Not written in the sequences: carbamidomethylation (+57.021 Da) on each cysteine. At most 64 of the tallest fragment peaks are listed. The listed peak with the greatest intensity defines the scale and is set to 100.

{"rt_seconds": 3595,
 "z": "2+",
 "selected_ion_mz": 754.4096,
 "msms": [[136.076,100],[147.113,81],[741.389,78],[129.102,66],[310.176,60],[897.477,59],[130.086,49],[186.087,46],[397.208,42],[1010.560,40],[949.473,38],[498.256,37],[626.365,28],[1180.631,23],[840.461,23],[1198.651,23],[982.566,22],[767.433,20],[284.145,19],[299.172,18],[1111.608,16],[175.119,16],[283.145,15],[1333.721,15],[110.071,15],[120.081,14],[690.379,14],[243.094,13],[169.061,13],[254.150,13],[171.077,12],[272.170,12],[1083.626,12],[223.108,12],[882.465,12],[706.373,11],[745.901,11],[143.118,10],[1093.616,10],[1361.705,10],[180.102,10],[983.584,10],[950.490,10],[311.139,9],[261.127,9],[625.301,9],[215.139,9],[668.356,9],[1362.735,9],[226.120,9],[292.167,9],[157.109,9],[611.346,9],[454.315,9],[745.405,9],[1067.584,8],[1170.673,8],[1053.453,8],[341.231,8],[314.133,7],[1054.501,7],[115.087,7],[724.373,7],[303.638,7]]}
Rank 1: RALIGDDVGLTSYK (very strong)
PTMs: none
Elemental formula: C66H110N18O22
Mass error: +0.3 ppm
Backbone bonds with an ion: 10 of 13
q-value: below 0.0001
Protein match: Nuclear cap-binding protein subunit 3 (NCBP3, Q53F19)
Species: Homo sapiens
Measured neutral mass: 1506.805 Da
Order not fixed by the main ion series: R1-L3, G5-D6
Peak identities: {"y1 +K": 147.113, "y2 +Y": 310.176, "y3 +S": 397.208, "y4 +T": 498.256, "y5 +L": 611.346, "y6 +G": 668.356, "y7 +V": 767.433, "y8 +D": 882.465, "y10 +GD": 1054.501, "b3 +RAL": 341.231, "b4 +I": 454.315, "b6 +GD": 626.365, "b7 +D": 741.389, "b8 +V": 840.461, "b9 +G": 897.477, "b10 +L": 1010.560, "b11 +T": 1111.608, "b12 +S": 1198.651, "b13 +Y": 1361.705, "y1-H2O": 129.102, "y1-NH3": 130.086, "y2-H2O": 292.167, "y13-H2O": 1333.721, "b7-NH3": 724.373, "b11-H2O": 1093.616, "b12-H2O": 1180.631, "a10": 982.566, "precursor-H2O^2+": 745.405, "precursor-NH3^2+": 745.901, "int(LT)": 215.139, "Y immonium": 136.076}

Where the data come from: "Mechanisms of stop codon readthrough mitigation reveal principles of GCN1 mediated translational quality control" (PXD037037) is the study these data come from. Organisms in this study: Caenorhabditis elegans and Homo sapiens. For digestion, trypsin was used. Which instrument and fragmentation? Q Exactive HF and HCD.